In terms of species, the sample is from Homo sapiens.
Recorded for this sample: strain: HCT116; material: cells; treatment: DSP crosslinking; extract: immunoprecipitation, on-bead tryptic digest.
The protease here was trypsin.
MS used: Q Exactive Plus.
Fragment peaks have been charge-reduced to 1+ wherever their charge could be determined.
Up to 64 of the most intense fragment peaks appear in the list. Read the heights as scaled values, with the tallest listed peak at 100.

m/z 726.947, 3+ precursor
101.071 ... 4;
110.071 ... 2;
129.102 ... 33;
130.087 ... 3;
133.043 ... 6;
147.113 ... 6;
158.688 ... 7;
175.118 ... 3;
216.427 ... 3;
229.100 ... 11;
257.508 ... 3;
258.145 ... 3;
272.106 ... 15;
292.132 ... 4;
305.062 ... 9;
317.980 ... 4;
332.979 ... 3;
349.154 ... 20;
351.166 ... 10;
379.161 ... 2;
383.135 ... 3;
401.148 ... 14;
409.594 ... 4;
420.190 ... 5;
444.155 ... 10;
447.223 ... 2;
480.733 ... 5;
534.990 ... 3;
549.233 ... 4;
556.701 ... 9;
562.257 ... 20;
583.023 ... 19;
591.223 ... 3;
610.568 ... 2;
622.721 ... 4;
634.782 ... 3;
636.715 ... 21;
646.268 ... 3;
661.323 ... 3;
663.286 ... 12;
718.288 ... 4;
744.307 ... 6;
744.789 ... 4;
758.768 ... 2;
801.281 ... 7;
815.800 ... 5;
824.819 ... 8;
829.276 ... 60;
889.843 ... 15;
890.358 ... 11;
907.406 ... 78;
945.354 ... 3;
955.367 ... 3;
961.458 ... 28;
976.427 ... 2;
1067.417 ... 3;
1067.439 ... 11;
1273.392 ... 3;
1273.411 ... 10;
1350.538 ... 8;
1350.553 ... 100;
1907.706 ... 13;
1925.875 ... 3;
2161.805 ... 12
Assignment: C[Pyro-carbamidomethyl]KEMC[Carbamidomethyl]HPGEC[Carbamidomethyl]PFNC[Carbamidomethyl]NQK - fair, 75%; or something else - speculative, 25%
Precursor neutral mass: 2177.819 Da
Assignments: y1+ +K (147.113), y5+ (663.286), y7+ +PF (907.406), y8+ +C[Carbamidomethyl] (1067.439), y11+ +PGE (1350.553), y12++ +H (744.307), y14++ +MC[Carbamidomethyl] (889.843), y15+ +E (1907.706), b2+ +C[Pyro-carbamidomethyl]K (272.106), b3+ +E (401.148), b6+ +MC[Carbamidomethyl]H (829.276), b9++ +PGE (556.701), b10++ +C[Carbamidomethyl] (636.715), b12++ +PF (758.768), b13++ +N (815.800), y1-H2O+ (129.102), y1-NH3+ (130.087), y2-NH3+ (258.145), y5-NH3+ (646.268), y15-H2O++ (945.354), b3-H2O+ (383.135), a6+ (801.281), internal PGEC[Carbamidomethyl] (444.155), immonium Q (101.071), immonium H (110.071), immonium C(cam) (133.043)